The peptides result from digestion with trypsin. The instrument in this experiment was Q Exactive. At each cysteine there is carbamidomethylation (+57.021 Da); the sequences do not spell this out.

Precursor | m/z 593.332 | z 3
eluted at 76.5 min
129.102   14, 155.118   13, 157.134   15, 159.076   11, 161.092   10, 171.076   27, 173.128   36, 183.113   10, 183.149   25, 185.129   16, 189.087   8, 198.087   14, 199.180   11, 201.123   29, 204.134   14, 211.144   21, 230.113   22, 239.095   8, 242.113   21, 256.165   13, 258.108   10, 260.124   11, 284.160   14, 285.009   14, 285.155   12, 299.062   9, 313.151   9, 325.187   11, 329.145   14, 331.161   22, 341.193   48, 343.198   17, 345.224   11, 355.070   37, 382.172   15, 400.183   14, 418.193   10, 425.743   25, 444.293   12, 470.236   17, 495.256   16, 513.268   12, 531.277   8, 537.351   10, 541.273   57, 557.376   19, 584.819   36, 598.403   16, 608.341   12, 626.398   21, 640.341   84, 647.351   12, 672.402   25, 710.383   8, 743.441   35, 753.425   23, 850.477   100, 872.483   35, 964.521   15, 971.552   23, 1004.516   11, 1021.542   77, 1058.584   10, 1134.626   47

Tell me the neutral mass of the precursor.
1776.974 Da, obtained as 3 × (m/z − 1.00728).

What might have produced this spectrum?
LSTSAAILGNPLVAEHGK, almost certain

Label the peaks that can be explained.
y2 +GK: 204.13
y3 +H: 341.19
y4 +E: 470.24
y5 +A: 541.27
y6 +V: 640.34
y7 +L: 753.43
y8 +P: 850.48
y8^2: 425.74
y9 +N: 964.52
y10 +G: 1021.54
y11 +L: 1134.63
b2 +LS: 201.12
b6: 531.28
y1-H2O: 129.10
y10-NH3: 1004.52
b2-H2O: 183.11
b3-H2O: 284.16
b6-H2O: 513.27
a2: 173.13
internal AI-CO: 157.13
internal SA: 159.08
internal ST-CO: 161.09
internal ST-H2O: 171.08
internal PL-CO: 183.15
internal AI: 185.13
internal ST: 189.09
internal PL: 211.14
internal SAA: 230.11
internal TSA-H2O: 242.11
internal AAI: 256.17
internal TSA: 260.12
internal LGN: 285.16
internal NPL: 325.19
internal TSAA: 331.16
internal SAAI: 343.20
internal PLVAEH: 647.35